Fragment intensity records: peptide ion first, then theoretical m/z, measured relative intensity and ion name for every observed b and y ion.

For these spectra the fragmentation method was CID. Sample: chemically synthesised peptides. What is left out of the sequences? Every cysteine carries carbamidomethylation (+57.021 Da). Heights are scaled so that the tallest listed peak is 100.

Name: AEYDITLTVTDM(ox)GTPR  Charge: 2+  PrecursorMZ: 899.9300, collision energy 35
272.172,"18" [y2]
364.150,"2" [b3]
373.219,"5" [y3]
430.241,"7" [y4]
479.177,"7" [b4]
577.276,"12" [y5]
592.261,"17" [b5]
660.845,"2" [y12++]
692.303,"34" [y6]
693.309,"19" [b6]
793.351,"99" [y7]
799.890,"7" [y14++]
806.393,"27" [b7]
892.419,"29" [y8]
907.441,"4" [b8]
993.467,"100" [y9]
1006.509,"13" [b9]
1106.551,"32" [y10]
1107.557,"17" [b10]
1207.599,"61" [y11]
1222.584,"7" [b11]
1320.683,"6" [y12]
1369.619,"6" [b12]
1426.641,"8" [b13]
1435.710,"4" [y13]
1527.688,"65" [b14]

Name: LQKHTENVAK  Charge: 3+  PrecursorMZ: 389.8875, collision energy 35
147.113,"20" [y1]
242.150,"25" [b2]
254.156,"5" [b4++]
304.679,"10" [b5++]
331.179,"25" [y6++]
369.201,"30" [b6++]
370.245,"15" [b3]
399.709,"35" [y7++]
426.222,"5" [b7++]
431.261,"25" [y4]
463.756,"100" [y8++]
475.756,"30" [b8++]
511.275,"70" [b9++]
527.786,"35" [y9++]
560.304,"10" [y5]
661.352,"15" [y6]
798.410,"10" [y7]

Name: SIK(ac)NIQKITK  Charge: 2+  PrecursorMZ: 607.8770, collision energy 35
201.123,"2" [b2]
248.160,"18" [y2]
361.245,"7" [y3]
371.229,"14" [b3]
422.766,"3" [y7++]
427.758,"3" [b7++]
484.300,"3" [b8++]
485.272,"7" [b4]
489.340,"12" [y4]
507.819,"100" [y8++]
534.824,"14" [b9++]
564.361,"8" [y9++]
598.356,"46" [b5]
617.398,"10" [y5]
726.414,"6" [b6]
730.482,"12" [y6]
844.525,"43" [y7]
854.509,"7" [b7]
967.594,"39" [b8]
1014.631,"24" [y8]
1068.641,"24" [b9]

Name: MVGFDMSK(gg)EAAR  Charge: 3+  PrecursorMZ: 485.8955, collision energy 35
175.119,"1" [y1]
231.116,"7" [b2]
246.156,"2" [y2]
317.193,"2" [y3]
344.690,"1" [y5++]
388.206,"2" [y6++]
435.206,"1" [b4]
446.236,"4" [y4]
453.727,"7" [y7++]
505.725,"1" [b8++]
511.240,"3" [y8++]
550.233,"3" [b5]
570.247,"1" [b9++]
584.774,"2" [y9++]
605.765,"2" [b10++]
613.285,"100" [y10++]
662.819,"20" [y11++]
775.406,"1" [y6]

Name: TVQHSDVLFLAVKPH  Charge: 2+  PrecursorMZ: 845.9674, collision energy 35
253.130,"22" [y2]
329.182,"2" [b3]
381.224,"27" [y3]
466.241,"9" [b4]
480.293,"12" [y4]
514.264,"2" [b9++]
551.330,"34" [y5]
553.273,"10" [b5]
570.806,"4" [b10++]
606.325,"6" [b11++]
613.351,"2" [y11++]
655.859,"2" [b12++]
664.414,"25" [y6]
668.300,"21" [b6]
681.880,"37" [y12++]
719.906,"2" [b13++]
745.909,"24" [y13++]
767.368,"28" [b7]
768.433,"30" [b14++]
795.444,"5" [y14++]
811.482,"37" [y7]
880.452,"30" [b8]
924.567,"32" [y8]
1023.635,"18" [y9]
1027.521,"40" [b9]
1138.662,"19" [y10]
1140.605,"56" [b10]
1211.642,"59" [b11]
1225.694,"38" [y11]
1310.710,"100" [b12]
1362.753,"17" [y12]
1438.805,"39" [b13]
1490.811,"2" [y13]
1535.858,"1" [b14]

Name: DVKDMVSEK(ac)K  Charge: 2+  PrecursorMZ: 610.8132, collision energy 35
215.103,"1" [b2]
317.218,"19" [y2]
343.198,"3" [b3]
344.670,"1" [b6++]
439.718,"3" [y7++]
446.261,"4" [y3]
458.225,"12" [b4]
503.766,"75" [y8++]
533.293,"28" [y4]
537.760,"2" [b9++]
553.300,"100" [y9++]
589.265,"8" [b5]
632.361,"13" [y5]
688.333,"13" [b6]
763.402,"23" [y6]
775.365,"2" [b7]
878.429,"57" [y7]
904.408,"7" [b8]
1006.524,"10" [y8]
1074.514,"6" [b9]

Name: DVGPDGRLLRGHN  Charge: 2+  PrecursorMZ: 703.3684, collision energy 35
327.141,"1" [y3]
462.251,"32" [b9++]
483.242,"1" [y4]
540.301,"2" [b10++]
567.810,"2" [y10++]
568.812,"2" [b11++]
596.326,"5" [y5]
637.342,"98" [b12++]
645.855,"100" [y12++]
922.533,"1" [y8]
923.495,"1" [b9]
1079.596,"1" [b10]